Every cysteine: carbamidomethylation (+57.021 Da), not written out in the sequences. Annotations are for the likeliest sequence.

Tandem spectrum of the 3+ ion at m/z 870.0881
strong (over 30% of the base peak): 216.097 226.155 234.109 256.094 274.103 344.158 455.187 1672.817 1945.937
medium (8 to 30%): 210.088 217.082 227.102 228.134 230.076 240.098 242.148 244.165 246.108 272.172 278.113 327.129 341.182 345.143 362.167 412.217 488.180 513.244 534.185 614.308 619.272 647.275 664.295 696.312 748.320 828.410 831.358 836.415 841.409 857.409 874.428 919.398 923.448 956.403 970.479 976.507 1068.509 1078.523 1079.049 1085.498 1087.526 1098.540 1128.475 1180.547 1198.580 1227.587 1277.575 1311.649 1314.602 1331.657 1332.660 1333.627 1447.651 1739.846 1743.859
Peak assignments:
234.109  y2 +QS
362.167  y3 +Q
976.507  y8
1331.657  y11 +PEE
836.415  y14++ +PKD
274.103  b3 +DGT
664.295  b6 +YNL
216.097  y2-H2O
217.082  y2-NH3
344.158  y3-H2O
345.143  y3-NH3
256.094  b3-H2O
534.185  b5-NH3
647.275  b6-NH3
748.320  b7-NH3
246.108  a3
341.182  int PKD
412.217  int APKD
1332.660  y11 13C
ID: DGTYNLTTAPKDPEEMEKIIQQS
Chance of being right: 90%
PTMs: none
Calculated mass: 2607.2374 Da
Cleavages seen: 7 of 22
Protein: Xaa-Pro aminopeptidase (SMACR_04549, A0A8S8ZHE1)
Organism: Sordaria macrospora
Precursor neutral mass: 2607.242 Da
Order taken from the database: D1-T3, Y4-L6, T7-A9, P10-D12, P13-E15, M16-I20, Q22-S23

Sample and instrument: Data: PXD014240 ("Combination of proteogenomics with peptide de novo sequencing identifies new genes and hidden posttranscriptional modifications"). The material is from Sordaria macrospora. The peptides come from proteins digested with trypsin.